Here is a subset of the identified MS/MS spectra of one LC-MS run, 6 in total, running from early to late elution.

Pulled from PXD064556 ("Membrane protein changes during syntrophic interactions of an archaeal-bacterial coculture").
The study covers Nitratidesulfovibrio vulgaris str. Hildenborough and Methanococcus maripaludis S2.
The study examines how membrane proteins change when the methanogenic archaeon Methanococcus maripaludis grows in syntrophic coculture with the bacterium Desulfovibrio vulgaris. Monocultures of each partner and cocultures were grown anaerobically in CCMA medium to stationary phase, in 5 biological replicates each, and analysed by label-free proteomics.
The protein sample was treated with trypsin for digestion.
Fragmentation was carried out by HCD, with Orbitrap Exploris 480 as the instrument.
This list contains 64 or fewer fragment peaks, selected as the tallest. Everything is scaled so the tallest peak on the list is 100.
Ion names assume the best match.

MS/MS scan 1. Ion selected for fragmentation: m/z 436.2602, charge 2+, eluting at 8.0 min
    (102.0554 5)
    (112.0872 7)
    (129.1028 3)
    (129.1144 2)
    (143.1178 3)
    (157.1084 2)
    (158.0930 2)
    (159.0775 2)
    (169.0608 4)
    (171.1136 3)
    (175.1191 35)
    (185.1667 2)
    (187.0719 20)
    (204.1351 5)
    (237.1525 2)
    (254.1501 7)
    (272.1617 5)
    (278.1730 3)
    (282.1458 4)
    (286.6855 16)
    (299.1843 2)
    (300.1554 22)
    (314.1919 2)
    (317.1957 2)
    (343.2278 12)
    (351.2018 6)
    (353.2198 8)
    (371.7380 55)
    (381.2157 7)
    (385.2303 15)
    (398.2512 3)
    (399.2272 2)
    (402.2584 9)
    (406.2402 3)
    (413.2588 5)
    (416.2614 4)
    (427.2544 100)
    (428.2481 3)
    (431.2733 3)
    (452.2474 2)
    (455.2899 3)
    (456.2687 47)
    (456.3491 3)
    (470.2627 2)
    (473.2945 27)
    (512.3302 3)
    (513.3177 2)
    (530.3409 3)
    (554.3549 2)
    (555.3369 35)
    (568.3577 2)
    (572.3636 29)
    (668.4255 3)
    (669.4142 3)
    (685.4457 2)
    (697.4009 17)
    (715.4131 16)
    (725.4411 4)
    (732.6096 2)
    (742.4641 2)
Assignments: 175.1191 -> y1 | 402.2584 -> y3 | 473.2945 -> y4 | 237.1525 -> y4^2 | 572.3636 -> y5 | 286.6855 -> y5^2 | 685.4457 -> y6 | 343.2278 -> y6^2 | 742.4641 -> y7 | 371.7380 -> y7^2 | 187.0719 -> b2 | 300.1554 -> b3 | 399.2272 -> b4 | 470.2627 -> b5 | 697.4009 -> b7 | 157.1084 -> y1-H2O | 158.0930 -> y1-NH3 | 314.1919 -> y2-NH3 | 385.2303 -> y3-NH3 | 456.2687 -> y4-NH3 | 555.3369 -> y5-NH3 | 278.1730 -> y5-NH3^2 | 668.4255 -> y6-NH3 | 725.4411 -> y7-NH3 | 169.0608 -> b2-H2O | 282.1458 -> b3-H2O | 381.2157 -> b4-H2O | 452.2474 -> b5-H2O | 102.0554 -> a1 | 159.0775 -> a2 | 272.1617 -> a3 | 427.2544 -> precursor-H2O^2 | 143.1178 -> int(GI-CO) | 171.1136 -> int(GI) | 299.1843 -> int(AAR) | 398.2512 -> int(VAAR) | 112.0872 -> immonium R-NH3 | 129.1144 -> immonium R
Putative IDs:
- EGIVAARR, probability 99%

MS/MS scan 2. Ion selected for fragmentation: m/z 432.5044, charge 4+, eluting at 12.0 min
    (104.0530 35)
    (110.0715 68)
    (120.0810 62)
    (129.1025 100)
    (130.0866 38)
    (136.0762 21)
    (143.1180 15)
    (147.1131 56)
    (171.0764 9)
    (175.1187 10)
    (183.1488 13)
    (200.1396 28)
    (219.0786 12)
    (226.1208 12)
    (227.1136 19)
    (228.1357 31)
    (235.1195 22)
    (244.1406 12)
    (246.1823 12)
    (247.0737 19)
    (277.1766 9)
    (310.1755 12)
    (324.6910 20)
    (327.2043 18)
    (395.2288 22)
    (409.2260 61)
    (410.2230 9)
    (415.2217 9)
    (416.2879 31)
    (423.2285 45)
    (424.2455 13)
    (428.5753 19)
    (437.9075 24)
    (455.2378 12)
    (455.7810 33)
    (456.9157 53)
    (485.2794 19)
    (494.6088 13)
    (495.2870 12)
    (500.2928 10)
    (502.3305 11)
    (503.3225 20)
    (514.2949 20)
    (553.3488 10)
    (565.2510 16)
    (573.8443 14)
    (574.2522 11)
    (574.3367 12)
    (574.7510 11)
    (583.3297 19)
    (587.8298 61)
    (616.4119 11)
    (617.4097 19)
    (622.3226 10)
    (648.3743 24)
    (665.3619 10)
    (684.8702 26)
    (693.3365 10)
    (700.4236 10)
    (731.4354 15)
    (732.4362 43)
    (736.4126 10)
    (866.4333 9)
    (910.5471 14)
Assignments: 147.1131 -> y1 | 246.1823 -> y2 | 416.2879 -> y4 | 553.3488 -> y5 | 277.1766 -> y5^2 | 910.5471 -> y8 | 455.7810 -> y8^2 | 495.2870 -> y13^3 | 244.1406 -> b2 | 455.2378 -> b4 | 583.3297 -> b5 | 409.2260 -> b7^2 | 514.2949 -> b9^2 | 587.8298 -> b10^2 | 437.9075 -> b11^3 | 684.8702 -> b12^2 | 456.9157 -> b12^3 | 494.6088 -> b13^3 | 129.1025 -> y1-H2O | 130.0866 -> y1-NH3 | 227.1136 -> b2-NH3 | 235.1195 -> int(PH) | 110.0715 -> immonium H | 120.0810 -> immonium F
Putative IDs:
- SRPNKPHPLFHGLVK, probability 99%

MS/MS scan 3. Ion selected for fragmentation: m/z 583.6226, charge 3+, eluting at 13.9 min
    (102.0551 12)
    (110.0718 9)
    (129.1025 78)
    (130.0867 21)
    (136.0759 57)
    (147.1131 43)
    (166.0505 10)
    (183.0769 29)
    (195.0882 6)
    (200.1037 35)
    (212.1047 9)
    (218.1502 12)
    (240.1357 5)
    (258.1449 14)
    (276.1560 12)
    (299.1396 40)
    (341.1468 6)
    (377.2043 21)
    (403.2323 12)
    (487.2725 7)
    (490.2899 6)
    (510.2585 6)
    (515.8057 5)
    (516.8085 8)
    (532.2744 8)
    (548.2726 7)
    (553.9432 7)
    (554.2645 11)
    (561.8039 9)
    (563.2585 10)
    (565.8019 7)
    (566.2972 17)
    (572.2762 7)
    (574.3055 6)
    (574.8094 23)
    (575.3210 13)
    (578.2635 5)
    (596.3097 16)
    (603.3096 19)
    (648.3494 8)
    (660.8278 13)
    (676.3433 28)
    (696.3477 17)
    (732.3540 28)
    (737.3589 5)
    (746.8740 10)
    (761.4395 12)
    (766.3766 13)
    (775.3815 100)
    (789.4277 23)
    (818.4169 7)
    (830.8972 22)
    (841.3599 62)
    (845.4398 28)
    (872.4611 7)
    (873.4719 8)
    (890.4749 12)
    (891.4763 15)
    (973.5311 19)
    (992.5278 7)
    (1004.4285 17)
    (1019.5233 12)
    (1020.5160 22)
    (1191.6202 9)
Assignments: 147.1131 -> y1 | 218.1502 -> y2 | 403.2323 -> y4 | 532.2744 -> y5 | 603.3096 -> y6 | 732.3540 -> y7 | 845.4398 -> y8 | 973.5311 -> y9 | 487.2725 -> y9^2 | 1191.6202 -> y11 | 596.3097 -> y11^2 | 660.8278 -> y12^2 | 696.3477 -> y13^2 | 746.8740 -> y14^2 | 775.3815 -> y15^2 | 200.1037 -> b2 | 129.1025 -> y1-H2O | 130.0867 -> y1-NH3 | 766.3766 -> y15-H2O^2 | 830.8972 -> y16-NH3^2 | 183.0769 -> b2-NH3 | 341.1468 -> b4-NH3 | 102.0551 -> immonium E
Putative IDs:
- AQGTAESMKIEAEGQAK, probability 99%
Probably mixed in: GRGEYIITEK, charge 2, m/z 583.31; its peaks: 276.1560 -> y2 | 377.2043 -> y3 | 490.2899 -> y4 | 563.2585 -> b5 | 676.3433 -> b6 | 789.4277 -> b7 | 890.4749 -> b8 | 1019.5233 -> b9

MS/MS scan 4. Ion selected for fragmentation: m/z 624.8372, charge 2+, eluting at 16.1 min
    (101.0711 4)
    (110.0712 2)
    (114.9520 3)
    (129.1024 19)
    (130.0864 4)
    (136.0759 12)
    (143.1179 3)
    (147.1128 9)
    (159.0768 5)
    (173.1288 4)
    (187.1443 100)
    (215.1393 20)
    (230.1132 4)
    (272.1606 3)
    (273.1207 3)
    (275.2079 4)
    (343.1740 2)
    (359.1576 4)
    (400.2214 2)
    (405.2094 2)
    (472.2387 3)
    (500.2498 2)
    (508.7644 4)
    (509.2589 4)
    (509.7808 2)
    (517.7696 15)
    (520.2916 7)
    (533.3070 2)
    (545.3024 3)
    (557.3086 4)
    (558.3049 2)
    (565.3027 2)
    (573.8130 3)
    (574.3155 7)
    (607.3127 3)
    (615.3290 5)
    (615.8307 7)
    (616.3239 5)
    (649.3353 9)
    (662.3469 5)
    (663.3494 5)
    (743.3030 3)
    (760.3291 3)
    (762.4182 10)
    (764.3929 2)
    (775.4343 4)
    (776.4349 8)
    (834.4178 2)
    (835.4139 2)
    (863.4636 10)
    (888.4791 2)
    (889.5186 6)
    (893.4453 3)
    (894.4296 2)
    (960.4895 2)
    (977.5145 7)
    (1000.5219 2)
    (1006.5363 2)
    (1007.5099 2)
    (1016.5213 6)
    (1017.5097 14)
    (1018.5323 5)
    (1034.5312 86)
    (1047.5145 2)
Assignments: 147.1128 -> y1 | 275.2079 -> y2 | 520.2916 -> y4 | 649.3353 -> y5 | 762.4182 -> y6 | 863.4636 -> y7 | 977.5145 -> y8 | 1034.5312 -> y9 | 517.7696 -> y9^2 | 574.3155 -> y10^2 | 215.1393 -> b2 | 272.1606 -> b3 | 129.1024 -> y1-H2O | 130.0864 -> y1-NH3 | 960.4895 -> y8-NH3 | 1016.5213 -> y9-H2O | 1017.5097 -> y9-NH3 | 508.7644 -> y9-H2O^2 | 509.2589 -> y9-NH3^2 | 565.3027 -> y10-H2O^2 | 187.1443 -> a2 | 615.8307 -> precursor-H2O^2 | 616.3239 -> precursor-NH3^2 | 273.1207 -> int(GNT)
Putative IDs:
- TIGNTLENMKK, probability 99%

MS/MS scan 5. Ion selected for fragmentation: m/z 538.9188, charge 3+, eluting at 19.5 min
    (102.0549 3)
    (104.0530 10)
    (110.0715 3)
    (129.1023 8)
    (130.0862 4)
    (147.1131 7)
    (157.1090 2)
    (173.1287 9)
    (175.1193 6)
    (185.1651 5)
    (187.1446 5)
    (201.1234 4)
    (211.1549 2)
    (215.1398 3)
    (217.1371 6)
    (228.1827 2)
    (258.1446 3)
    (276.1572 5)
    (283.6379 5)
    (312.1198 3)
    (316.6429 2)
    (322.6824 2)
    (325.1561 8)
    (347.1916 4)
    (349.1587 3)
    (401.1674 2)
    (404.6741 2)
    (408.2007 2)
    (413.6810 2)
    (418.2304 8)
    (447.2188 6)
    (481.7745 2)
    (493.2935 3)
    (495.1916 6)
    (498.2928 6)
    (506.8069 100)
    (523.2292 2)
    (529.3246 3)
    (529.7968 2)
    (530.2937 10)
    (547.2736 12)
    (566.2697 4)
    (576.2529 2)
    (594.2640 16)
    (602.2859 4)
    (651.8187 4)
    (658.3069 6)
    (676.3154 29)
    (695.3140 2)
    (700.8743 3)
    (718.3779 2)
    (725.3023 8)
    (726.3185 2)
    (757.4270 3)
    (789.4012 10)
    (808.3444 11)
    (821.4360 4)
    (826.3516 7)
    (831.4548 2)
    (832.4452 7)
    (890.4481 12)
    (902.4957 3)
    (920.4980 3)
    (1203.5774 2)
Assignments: 147.1131 -> y1 | 276.1572 -> y2 | 347.1916 -> y3 | 418.2304 -> y4 | 547.2736 -> y5 | 676.3154 -> y6 | 789.4012 -> y7 | 890.4481 -> y8 | 495.1916 -> b5 | 594.2640 -> b6 | 725.3023 -> b7 | 826.3516 -> b8 | 413.6810 -> b8^2 | 129.1023 -> y1-H2O | 130.0862 -> y1-NH3 | 258.1446 -> y2-H2O | 658.3069 -> y6-H2O | 576.2529 -> b6-H2O | 808.3444 -> b8-H2O | 404.6741 -> b8-H2O^2 | 566.2697 -> a6 | 401.1674 -> int(EEAA) | 408.2007 -> int(GHNV) | 102.0549 -> immonium E | 104.0530 -> immonium M | 110.0715 -> immonium H
Putative IDs:
- ADGHNVMTIEEAAEK, probability 99%

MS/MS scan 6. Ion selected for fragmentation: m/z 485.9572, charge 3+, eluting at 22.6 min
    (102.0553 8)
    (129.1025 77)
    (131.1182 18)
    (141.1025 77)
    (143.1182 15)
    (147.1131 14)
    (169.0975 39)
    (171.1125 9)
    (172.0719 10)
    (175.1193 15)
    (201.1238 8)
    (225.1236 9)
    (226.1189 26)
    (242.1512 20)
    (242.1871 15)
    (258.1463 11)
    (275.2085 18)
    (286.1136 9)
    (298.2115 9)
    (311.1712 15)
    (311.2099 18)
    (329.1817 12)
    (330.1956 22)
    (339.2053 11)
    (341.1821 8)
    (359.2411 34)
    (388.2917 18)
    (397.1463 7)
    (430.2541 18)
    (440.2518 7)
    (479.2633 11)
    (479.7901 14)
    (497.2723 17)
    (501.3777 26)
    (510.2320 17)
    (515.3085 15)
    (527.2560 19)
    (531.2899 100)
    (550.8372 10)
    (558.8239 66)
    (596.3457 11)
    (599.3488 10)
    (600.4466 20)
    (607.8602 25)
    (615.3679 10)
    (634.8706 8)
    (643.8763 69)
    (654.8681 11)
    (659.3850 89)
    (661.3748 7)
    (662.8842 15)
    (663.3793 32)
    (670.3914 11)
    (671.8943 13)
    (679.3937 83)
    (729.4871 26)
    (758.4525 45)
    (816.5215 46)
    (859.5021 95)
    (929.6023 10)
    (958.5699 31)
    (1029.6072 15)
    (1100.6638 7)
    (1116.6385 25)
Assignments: 147.1131 -> y1 | 275.2085 -> y2 | 388.2917 -> y3 | 501.3777 -> y4 | 600.4466 -> y5 | 729.4871 -> y6 | 816.5215 -> y7 | 929.6023 -> y8 | 1100.6638 -> y10 | 550.8372 -> y10^2 | 607.8602 -> y11^2 | 671.8943 -> y12^2 | 242.1512 -> b2 | 527.2560 -> b5 | 129.1025 -> y1-H2O | 599.3488 -> y11-NH3^2 | 662.8842 -> y12-H2O^2 | 663.3793 -> y12-NH3^2 | 225.1236 -> b2-NH3 | 510.2320 -> b5-NH3 | 286.1136 -> int(NGN) | 102.0553 -> immonium E
Putative IDs:
- IQNGNLSEVILKK, probability 99%